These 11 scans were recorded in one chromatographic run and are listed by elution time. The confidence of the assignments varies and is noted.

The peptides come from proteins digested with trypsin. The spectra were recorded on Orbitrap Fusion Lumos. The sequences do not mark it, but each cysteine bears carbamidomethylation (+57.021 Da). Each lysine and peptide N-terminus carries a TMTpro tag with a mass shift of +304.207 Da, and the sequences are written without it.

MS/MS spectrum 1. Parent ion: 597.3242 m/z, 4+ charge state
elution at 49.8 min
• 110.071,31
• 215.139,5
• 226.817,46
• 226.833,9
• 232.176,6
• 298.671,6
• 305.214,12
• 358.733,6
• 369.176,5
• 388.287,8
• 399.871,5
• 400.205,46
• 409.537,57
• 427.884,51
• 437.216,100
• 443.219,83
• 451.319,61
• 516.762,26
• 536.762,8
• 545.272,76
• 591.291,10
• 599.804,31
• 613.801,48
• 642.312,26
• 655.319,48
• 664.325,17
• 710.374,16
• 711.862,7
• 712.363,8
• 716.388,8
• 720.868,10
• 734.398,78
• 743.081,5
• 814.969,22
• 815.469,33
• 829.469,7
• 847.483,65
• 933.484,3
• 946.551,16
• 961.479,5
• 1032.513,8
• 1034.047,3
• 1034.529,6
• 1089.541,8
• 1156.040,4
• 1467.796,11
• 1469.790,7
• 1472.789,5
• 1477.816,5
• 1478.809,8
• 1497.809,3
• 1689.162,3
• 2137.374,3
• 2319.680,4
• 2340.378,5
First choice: YQGGHNAGHTLVIN[-17.0265]GEK
Certainty: favoured, 70%
Also possible: something else (outside chance, 30%)
Assignments:
m/z 451.319: y1
m/z 734.398: y4
m/z 847.483: y5
m/z 946.551: y6
m/z 710.374: b4
m/z 961.479: b6
m/z 1032.513: b7
m/z 516.762: b7²⁺
m/z 1089.541: b8
m/z 545.272: b8²⁺
m/z 613.801: b9²⁺
m/z 409.537: b9³⁺
m/z 664.325: b10²⁺
m/z 443.219: b10³⁺
m/z 720.868: b11²⁺
m/z 716.388: y4-H2O
m/z 829.469: y5-H2O
m/z 536.762: b8-NH3²⁺
m/z 655.319: b10-H2O²⁺
m/z 711.862: b11-H2O²⁺
m/z 933.484: a6
m/z 215.139: int. TL
m/z 110.071: imm. H
m/z 305.214: whole tag
m/z 712.363: b11-H2O²⁺ 13C

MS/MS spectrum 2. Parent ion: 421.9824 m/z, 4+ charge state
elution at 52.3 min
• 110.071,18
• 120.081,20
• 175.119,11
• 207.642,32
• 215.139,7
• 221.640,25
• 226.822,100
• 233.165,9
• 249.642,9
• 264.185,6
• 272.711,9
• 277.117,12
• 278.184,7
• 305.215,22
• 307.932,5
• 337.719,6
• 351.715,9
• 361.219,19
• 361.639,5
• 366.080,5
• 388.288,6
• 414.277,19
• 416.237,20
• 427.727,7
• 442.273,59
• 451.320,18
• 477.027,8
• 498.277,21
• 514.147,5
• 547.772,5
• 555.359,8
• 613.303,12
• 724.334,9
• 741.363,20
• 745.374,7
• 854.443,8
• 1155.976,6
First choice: HLFEIQN[+0.9840]HSVR
Certainty: secure, 98%
Also possible: none
Assignments:
m/z 175.119: y1
m/z 361.219: y3
m/z 498.277: y4
m/z 249.642: y4²⁺
m/z 613.303: y5
m/z 741.363: y6
m/z 854.443: y7
m/z 427.727: y7²⁺
m/z 442.273: b1
m/z 221.640: b1²⁺
m/z 555.359: b2
m/z 278.184: b2²⁺
m/z 351.715: b3²⁺
m/z 416.237: b4²⁺
m/z 724.334: y6-NH3
m/z 414.277: a1
m/z 277.117: int. FE
m/z 110.071: imm. H
m/z 120.081: imm. F
m/z 305.215: whole tag

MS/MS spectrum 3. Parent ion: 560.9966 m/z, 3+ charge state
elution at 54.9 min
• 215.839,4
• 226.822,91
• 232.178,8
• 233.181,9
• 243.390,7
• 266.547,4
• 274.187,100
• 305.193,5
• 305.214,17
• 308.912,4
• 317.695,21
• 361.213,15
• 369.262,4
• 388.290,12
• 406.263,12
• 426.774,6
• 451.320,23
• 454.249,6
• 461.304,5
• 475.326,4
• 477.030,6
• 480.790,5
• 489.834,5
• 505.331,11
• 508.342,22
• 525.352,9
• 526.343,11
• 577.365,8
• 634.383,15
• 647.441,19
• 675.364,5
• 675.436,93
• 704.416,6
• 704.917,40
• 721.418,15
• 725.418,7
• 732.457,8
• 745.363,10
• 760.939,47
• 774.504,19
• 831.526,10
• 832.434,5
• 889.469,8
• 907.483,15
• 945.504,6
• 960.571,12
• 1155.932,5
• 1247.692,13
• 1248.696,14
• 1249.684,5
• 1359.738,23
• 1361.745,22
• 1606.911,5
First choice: TVGLVGESGS[-18.0106]GK
Certainty: probable, 90%
Also possible: none
Assignments:
m/z 451.320: y1
m/z 508.342: y2
m/z 577.365: y3
m/z 634.383: y4
m/z 317.695: y4²⁺
m/z 721.418: y5
m/z 361.213: y5²⁺
m/z 907.483: y7
m/z 454.249: y7²⁺
m/z 406.263: b1
m/z 505.331: b2
m/z 675.436: b4
m/z 774.504: b5
m/z 831.526: b6
m/z 960.571: b7
m/z 889.469: y7-H2O
m/z 647.441: a4
m/z 305.214: whole tag

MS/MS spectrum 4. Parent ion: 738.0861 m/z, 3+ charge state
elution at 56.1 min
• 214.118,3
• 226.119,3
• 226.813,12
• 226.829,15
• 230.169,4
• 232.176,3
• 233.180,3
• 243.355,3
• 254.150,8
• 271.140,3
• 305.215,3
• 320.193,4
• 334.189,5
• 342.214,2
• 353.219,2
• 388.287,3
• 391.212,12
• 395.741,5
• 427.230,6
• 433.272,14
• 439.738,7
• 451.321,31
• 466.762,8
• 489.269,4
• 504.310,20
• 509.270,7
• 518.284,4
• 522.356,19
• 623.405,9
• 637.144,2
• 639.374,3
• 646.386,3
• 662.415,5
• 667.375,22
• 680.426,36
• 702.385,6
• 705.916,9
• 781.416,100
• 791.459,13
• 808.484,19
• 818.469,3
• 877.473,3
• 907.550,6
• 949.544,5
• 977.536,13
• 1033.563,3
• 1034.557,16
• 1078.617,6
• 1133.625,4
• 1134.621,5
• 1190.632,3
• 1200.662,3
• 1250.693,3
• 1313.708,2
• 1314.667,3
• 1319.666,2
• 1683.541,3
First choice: QAYNPVGVGNVQGTAK picked at isotope +1
Certainty: secure, 99%
Also possible: none
Assignments:
m/z 451.321: y1
m/z 522.356: y2
m/z 623.405: y3
m/z 680.426: y4
m/z 808.484: y5
m/z 907.550: y6
m/z 1078.617: y8
m/z 433.272: b1
m/z 504.310: b2
m/z 667.375: b3
m/z 781.416: b4
m/z 977.536: b6
m/z 1034.557: b7
m/z 1133.625: b8
m/z 662.415: y4-H2O
m/z 791.459: y5-NH3
m/z 395.741: y5-H2O²⁺
m/z 639.374: a3
m/z 949.544: a6
m/z 214.118: int. NV
m/z 254.150: int. PVG
m/z 271.140: int. VGN
m/z 353.219: int. PVGV
m/z 305.215: whole tag
m/z 1134.621: b8 13C

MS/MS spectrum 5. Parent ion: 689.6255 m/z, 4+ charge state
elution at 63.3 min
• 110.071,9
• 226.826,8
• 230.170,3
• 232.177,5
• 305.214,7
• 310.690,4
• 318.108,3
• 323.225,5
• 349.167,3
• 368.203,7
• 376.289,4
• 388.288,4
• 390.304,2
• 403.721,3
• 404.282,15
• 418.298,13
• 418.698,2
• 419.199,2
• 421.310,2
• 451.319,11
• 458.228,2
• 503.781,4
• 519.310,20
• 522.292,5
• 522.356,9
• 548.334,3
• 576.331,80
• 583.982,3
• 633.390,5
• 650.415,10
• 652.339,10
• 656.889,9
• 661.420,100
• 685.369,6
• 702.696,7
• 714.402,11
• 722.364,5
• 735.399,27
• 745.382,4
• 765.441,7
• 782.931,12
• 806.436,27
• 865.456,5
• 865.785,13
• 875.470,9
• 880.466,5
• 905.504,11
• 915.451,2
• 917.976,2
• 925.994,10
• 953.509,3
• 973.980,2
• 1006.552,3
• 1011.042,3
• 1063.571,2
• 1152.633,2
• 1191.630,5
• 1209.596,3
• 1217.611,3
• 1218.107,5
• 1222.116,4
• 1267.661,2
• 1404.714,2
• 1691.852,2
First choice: LW[+15.9949]DAVTGQHDKDDQAK
Certainty: favoured, 75%
Also possible: something else (outside chance, 25%)
Assignments:
m/z 451.319: y1
m/z 522.356: y2
m/z 650.415: y3
m/z 765.441: y4
m/z 880.466: y5
m/z 656.889: y6²⁺
m/z 714.402: y7²⁺
m/z 782.931: y8²⁺
m/z 522.292: y8³⁺
m/z 875.470: y10²⁺
m/z 583.982: y10³⁺
m/z 925.994: y11²⁺
m/z 1011.042: y13²⁺
m/z 418.298: b1
m/z 735.399: b3
m/z 806.436: b4
m/z 905.504: b5
m/z 1006.552: b6
m/z 1063.571: b7
m/z 1191.630: b8
m/z 722.364: b10²⁺
m/z 702.696: b13³⁺
m/z 745.382: b14³⁺
m/z 633.390: y3-NH3
m/z 390.304: a1
m/z 685.369: precursor-NH3⁴⁺
m/z 110.071: imm. H
m/z 305.214: whole tag

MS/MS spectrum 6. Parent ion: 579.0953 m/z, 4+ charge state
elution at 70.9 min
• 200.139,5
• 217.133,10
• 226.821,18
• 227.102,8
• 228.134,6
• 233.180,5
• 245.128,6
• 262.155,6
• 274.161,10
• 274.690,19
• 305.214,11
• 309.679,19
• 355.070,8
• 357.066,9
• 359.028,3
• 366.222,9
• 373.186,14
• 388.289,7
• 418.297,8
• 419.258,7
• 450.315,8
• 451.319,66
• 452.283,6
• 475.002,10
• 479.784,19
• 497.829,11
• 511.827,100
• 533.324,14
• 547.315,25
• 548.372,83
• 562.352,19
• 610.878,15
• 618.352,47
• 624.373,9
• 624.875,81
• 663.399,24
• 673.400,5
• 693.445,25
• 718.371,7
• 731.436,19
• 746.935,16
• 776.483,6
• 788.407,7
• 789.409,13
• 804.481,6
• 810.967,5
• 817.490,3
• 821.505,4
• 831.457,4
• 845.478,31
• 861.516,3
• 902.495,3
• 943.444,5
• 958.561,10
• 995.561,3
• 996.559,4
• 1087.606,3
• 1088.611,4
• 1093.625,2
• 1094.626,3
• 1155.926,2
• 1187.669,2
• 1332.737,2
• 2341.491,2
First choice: LN[+0.9840]GKPEPFQLEK
Certainty: secure, 99%
Also possible: none
Assignments:
m/z 451.319: y1
m/z 693.445: y3
m/z 821.505: y4
m/z 418.297: b1
m/z 533.324: b2
m/z 511.827: b4²⁺
m/z 624.875: b6²⁺
m/z 673.400: b7²⁺
m/z 746.935: b8²⁺
m/z 810.967: b9²⁺
m/z 804.481: y4-NH3
m/z 562.352: a3
m/z 373.186: int. PFQ
m/z 305.214: whole tag

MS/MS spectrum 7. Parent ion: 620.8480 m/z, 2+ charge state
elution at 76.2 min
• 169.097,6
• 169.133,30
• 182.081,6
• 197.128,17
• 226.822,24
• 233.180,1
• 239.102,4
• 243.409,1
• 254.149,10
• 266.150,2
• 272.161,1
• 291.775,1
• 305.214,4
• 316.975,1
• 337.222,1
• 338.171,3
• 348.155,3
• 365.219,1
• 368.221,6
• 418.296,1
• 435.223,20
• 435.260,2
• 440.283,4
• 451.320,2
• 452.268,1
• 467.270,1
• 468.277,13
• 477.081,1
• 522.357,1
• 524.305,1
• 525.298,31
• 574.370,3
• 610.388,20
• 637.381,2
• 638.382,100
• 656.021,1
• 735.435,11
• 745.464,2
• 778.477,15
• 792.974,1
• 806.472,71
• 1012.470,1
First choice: YGLPAPVGY
Certainty: secure, 99%
Also possible: none
Assignments:
m/z 182.081: y1
m/z 239.102: y2
m/z 338.171: y3
m/z 435.223: y4
m/z 468.277: b1
m/z 525.298: b2
m/z 638.382: b3
m/z 735.435: b4
m/z 806.472: b5
m/z 440.283: a1
m/z 610.388: a3
m/z 778.477: a5
m/z 169.097: int. PA
m/z 169.133: int. PV-CO
m/z 197.128: int. PV
m/z 254.149: int. PVG
m/z 266.150: int. PAP
m/z 365.219: int. PAPV
m/z 305.214: whole tag

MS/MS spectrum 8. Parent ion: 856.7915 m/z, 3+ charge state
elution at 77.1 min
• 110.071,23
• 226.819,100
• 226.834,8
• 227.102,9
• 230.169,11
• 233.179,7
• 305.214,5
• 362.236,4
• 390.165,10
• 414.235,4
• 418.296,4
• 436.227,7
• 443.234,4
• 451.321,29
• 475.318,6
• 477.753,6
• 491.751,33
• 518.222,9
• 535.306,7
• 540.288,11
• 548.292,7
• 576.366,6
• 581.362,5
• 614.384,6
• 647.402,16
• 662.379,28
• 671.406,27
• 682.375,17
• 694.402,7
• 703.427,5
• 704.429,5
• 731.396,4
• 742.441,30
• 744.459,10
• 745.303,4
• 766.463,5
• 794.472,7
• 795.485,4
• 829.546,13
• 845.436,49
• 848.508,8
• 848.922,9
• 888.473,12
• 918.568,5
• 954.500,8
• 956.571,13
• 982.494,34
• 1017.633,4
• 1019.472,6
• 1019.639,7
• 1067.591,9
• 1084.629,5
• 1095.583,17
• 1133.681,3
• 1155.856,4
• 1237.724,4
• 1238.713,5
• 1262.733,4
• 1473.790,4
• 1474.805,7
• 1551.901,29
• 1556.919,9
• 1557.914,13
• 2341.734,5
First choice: TEFYHLPEYQTLAGYK
Certainty: secure, 99%
Also possible: none
Assignments:
m/z 451.321: y1
m/z 614.384: y2
m/z 671.406: y3
m/z 742.441: y4
m/z 956.571: y6
m/z 1084.629: y7
m/z 1473.790: y10
m/z 535.306: b2
m/z 682.375: b3
m/z 845.436: b4
m/z 982.494: b5
m/z 491.751: b5²⁺
m/z 1095.583: b6
m/z 548.292: b6²⁺
m/z 1067.591: y7-NH3
m/z 848.922: b11-NH3²⁺
m/z 954.500: a5
m/z 227.102: int. PE
m/z 390.165: int. PEY
m/z 414.235: int. QTLA
m/z 518.222: int. PEYQ
m/z 110.071: imm. H
m/z 305.214: whole tag
m/z 1474.805: y10 13C

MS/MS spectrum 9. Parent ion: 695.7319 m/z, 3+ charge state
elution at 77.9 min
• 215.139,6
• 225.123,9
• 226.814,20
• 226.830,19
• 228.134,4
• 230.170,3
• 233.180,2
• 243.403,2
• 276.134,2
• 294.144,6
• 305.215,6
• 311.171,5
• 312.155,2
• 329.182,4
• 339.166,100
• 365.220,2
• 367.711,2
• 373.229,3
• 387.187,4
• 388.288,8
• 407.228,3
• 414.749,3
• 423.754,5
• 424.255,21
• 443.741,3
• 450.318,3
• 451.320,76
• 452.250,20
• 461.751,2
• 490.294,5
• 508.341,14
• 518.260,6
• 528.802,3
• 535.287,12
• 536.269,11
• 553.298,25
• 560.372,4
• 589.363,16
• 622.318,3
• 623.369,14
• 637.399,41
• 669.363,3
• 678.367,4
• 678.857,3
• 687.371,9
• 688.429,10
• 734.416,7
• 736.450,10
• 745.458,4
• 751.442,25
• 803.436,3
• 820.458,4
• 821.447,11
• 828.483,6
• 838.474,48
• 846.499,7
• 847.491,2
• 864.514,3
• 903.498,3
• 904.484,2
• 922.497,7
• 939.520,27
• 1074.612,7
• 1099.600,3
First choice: GQVVGTIDFQLN[+0.9840]GK
Certainty: secure, 99%
Also possible: none
Assignments:
m/z 451.320: y1
m/z 508.341: y2
m/z 623.369: y3
m/z 736.450: y4
m/z 864.514: y5
m/z 490.294: b2
m/z 589.363: b3
m/z 688.429: b4
m/z 745.458: b5
m/z 846.499: b6
m/z 1074.612: b8
m/z 847.491: y5-NH3
m/z 828.483: b6-H2O
m/z 387.187: int. GTID
m/z 305.215: whole tag

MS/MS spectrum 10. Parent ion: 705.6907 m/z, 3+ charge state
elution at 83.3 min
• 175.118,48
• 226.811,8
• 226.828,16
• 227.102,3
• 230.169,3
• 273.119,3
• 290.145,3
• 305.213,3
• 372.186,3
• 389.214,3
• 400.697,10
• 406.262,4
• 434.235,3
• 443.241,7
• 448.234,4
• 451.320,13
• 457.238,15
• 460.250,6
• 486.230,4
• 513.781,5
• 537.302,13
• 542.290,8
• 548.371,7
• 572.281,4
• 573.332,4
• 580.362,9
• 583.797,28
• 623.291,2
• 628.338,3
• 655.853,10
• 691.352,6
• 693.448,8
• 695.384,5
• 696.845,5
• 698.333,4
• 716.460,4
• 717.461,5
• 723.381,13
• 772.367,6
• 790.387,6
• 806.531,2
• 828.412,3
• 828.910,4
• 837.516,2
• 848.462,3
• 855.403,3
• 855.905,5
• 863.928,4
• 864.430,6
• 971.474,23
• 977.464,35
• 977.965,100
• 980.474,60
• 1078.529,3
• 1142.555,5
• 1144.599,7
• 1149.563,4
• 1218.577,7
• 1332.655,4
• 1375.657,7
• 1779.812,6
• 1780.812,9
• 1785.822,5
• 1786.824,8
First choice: TMWPEAGAPGAFIAVDR plus a sodium ion in place of a proton (+21.982 Da), site not determined
Certainty: probable, 90%
Also possible: none
Assignments:
m/z 175.118: y1
m/z 290.145: y2
m/z 389.214: y3
m/z 460.250: y4
m/z 573.332: y5
m/z 848.462: y8
m/z 1144.599: y12
m/z 696.845: y14²⁺
m/z 855.403: y16²⁺
m/z 406.262: b1
m/z 537.302: b2
m/z 723.381: b3
m/z 273.119: y2-NH3
m/z 372.186: y3-NH3
m/z 1375.657: y14-NH3
m/z 695.384: a3
m/z 305.213: whole tag
m/z 855.905: y16²⁺ 13C

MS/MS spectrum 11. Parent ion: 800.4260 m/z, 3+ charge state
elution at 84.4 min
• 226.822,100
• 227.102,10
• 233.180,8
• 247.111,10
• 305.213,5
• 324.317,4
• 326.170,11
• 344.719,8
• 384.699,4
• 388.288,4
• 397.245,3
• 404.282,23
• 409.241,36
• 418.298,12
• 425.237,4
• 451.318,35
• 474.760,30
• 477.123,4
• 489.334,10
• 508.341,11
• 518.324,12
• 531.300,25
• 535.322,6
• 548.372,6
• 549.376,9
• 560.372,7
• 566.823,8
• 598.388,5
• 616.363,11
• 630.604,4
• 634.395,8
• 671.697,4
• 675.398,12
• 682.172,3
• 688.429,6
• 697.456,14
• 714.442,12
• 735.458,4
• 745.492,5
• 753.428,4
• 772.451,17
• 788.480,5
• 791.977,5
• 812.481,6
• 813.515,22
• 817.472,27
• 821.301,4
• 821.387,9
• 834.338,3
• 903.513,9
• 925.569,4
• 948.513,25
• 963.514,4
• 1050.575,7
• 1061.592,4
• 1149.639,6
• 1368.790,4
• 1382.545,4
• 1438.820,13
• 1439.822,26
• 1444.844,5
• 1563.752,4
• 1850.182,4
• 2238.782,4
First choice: ILEQCLNN[+0.9840]MPEGPFK
Certainty: uncertain, 40%
Also possible: ILEQCLN[+0.9840]NMPEGPFK (outside chance, 25%); something else (outside chance, 35%)
Assignments under the best match:
m/z 451.318: y1
m/z 598.388: y2
m/z 418.298: b1
m/z 788.480: b4
m/z 948.513: b5
m/z 1061.592: b6
m/z 305.213: whole tag